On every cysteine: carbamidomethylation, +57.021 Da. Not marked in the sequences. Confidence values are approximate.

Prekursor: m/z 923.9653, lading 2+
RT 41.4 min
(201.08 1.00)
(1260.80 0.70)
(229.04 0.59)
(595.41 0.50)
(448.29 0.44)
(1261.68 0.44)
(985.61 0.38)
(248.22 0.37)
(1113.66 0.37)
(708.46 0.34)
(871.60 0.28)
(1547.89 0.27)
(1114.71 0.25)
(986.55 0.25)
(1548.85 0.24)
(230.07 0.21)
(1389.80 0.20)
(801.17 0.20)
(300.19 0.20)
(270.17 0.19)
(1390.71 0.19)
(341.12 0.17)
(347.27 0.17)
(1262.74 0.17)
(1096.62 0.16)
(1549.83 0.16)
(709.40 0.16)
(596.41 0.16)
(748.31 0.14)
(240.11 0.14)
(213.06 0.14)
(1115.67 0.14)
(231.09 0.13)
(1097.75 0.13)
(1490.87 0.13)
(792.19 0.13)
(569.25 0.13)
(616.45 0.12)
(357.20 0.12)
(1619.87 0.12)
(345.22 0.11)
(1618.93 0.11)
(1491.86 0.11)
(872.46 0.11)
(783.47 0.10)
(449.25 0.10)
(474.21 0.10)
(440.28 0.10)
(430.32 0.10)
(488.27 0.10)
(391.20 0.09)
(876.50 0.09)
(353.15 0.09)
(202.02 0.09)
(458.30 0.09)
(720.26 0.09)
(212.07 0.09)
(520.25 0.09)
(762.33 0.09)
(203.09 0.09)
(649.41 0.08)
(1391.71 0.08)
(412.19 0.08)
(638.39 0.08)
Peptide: DIAGTEFQNYLFTVTK (confidence 0.99)
Molecular formula: C85H127N19O27 | Observed mass: 1845.916 Da
Fragment assignments: a2 (201.08) | b2 (229.04) | y2 (248.22) | b3 (300.19) | y3 (347.27) | b4 (357.20) | a5 or y4-H2O (430.32) | b5-H2O (440.28) | y4 (448.29) | y4 13C (449.25) | b5 (458.30) | b6-H2O (569.25) | y5 (595.41) | y5 13C (596.41) | y6 (708.46) | y6 13C (709.40) | y7 (871.60) | y7 13C (872.46) | y8 (985.61) | y8 13C (986.55) | y9-NH3 (1096.62) | y9-NH3 13C (1097.75) | y9 (1113.66) | y9 13C (1114.71) | y10 (1260.80) | y10 13C (1261.68) | y11 (1389.80) | y11 13C (1390.71) | y12 (1490.87) | y12 13C (1491.86) | y13 (1547.89) | y13 13C (1548.85) | y14 (1618.93) | y14 13C (1619.87)

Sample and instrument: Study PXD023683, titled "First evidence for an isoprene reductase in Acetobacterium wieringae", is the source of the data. The sample: organism: enrichment culture (Acetobacterium wieringae and Comamonas sp.); material: cells; medium: H2/bicarbonate minimal medium; treatment: isoprene; time: 10 days. The protease used was trypsin. Instrument: Orbitrap Fusion Lumos (fragmentation by HCD). Fragment m/z values are accurate only to about 0.5.